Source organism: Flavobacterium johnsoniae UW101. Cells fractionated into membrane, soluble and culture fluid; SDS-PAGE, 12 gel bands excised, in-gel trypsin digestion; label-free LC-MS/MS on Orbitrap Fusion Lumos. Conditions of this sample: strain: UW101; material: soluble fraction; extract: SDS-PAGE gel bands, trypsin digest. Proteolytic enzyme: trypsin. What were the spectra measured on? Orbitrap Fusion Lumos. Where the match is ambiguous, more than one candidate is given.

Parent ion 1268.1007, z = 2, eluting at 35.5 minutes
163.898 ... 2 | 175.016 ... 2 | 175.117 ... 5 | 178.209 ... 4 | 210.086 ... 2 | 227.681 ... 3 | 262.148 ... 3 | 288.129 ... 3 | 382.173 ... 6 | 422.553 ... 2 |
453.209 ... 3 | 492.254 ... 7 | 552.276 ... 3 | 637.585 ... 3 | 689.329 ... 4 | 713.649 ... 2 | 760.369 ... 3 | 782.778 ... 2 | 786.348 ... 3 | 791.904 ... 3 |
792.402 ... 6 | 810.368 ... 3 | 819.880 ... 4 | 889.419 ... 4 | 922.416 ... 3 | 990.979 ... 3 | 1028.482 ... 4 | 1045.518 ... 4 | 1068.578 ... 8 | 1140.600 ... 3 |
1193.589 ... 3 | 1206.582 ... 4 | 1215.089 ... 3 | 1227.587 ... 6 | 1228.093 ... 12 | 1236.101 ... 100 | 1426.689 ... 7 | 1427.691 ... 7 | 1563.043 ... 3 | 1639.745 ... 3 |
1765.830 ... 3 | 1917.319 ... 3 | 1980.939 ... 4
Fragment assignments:
mz,ion
175.117,y1
262.148,y2
382.173,b3
453.209,b4
552.276,b5
689.329,b6
760.369,b7
889.419,b8
1045.518,b9
819.880,b14^2
492.254,y4-CH4SO
1426.689,y12-CH4SO
1028.482,b9-NH3
1236.101,parent-CH4SO^2
1427.691,y12-CH4SO+i
Leading candidate: AFYAVHAERPFYGELVEFM(+15.99)SR
Confidence in the match: confident
Calculated monoisotopic mass: 2534.2053 Da
Bonds covered: 10 of 20
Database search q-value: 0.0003
Source protein: Nucleoside diphosphate kinase (ndk, A5F9Z6)
Protein's organism: Flavobacterium johnsoniae
Order not shown by the fragments: A1-Y3, P10-E14, L15-M19